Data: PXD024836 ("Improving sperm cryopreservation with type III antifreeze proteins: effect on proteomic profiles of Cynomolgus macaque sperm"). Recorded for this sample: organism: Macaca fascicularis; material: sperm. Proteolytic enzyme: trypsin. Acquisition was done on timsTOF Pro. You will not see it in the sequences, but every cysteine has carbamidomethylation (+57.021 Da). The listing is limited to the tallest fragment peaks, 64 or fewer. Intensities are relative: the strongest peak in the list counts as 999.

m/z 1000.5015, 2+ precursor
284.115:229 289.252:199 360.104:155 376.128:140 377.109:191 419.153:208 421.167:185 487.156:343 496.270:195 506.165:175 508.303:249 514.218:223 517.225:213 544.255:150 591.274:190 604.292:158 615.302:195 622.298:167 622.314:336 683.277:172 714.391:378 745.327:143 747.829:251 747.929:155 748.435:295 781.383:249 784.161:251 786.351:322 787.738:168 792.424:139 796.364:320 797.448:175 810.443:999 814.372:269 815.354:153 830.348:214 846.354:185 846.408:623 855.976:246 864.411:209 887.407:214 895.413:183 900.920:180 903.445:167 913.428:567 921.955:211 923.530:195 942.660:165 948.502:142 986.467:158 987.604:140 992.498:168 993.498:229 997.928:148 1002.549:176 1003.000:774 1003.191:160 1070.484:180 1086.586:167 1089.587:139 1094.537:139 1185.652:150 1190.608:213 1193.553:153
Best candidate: ECSQPVLVYIPPQAELR selected as M+1, probability 0.75
Peak assignments: int CSQ 376.128; b3 377.109; b4-H2O 487.156; b6-H2O 683.277; y13 2+ 747.929; y13 2+ isotope 748.435; y7-H2O 792.424; b7-H2O 796.364; y7 810.443; b7 814.372; b8-H2O 895.413; b8 913.428; y8 923.530; y9 1086.586; y10 1185.652